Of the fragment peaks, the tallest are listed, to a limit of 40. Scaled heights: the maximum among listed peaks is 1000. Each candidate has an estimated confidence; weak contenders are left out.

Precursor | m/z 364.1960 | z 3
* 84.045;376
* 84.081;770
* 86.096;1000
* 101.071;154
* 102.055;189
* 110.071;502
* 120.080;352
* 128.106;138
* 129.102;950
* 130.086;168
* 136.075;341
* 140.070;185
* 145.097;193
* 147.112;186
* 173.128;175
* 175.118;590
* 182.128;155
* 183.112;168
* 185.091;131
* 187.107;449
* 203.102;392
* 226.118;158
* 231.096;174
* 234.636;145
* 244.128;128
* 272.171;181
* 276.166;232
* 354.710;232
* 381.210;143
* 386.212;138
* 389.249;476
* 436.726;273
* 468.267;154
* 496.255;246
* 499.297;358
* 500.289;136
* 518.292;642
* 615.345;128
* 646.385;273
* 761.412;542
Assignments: imm(E-H2O) 84.045, imm(K-NH3) 84.081, imm(L/I) 86.096, imm(E) 102.055, a2 173.128, y1 175.118, b2-H2O 183.112, y2 276.166, y6 2+ 381.210, y3 389.249, y7-H2O 2+ 436.726, y8 2+ 496.255, y4 518.292, y5 646.385, y6 761.412
Plausible peptides:
- VTEDKELTR [99%]
Mods: none | Theoretical neutral mass: 1089.5666 Da | Bond coverage: 7 of 8 | Protein: SELENBP1 (MEDL_16819, A0A8S3R0G6) | Residues: 368-376 | Observed mass: 1089.566 Da | Residues whose order the peaks leave open: T2-E3

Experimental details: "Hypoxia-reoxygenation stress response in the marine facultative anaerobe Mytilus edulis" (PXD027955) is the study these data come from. In terms of species, the sample is from Mytilus edulis. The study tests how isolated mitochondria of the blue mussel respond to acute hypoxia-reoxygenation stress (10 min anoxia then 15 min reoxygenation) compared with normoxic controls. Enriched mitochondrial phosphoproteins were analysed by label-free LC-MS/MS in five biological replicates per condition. Conditions of this sample: material: digestive gland mitochondria; extract: phosphoprotein enrichment; treatment: hypoxia-reoxygenation (10 min anoxia, 15 min reoxygenation). Digestion enzyme: trypsin. Note that the instrument was Q Exactive.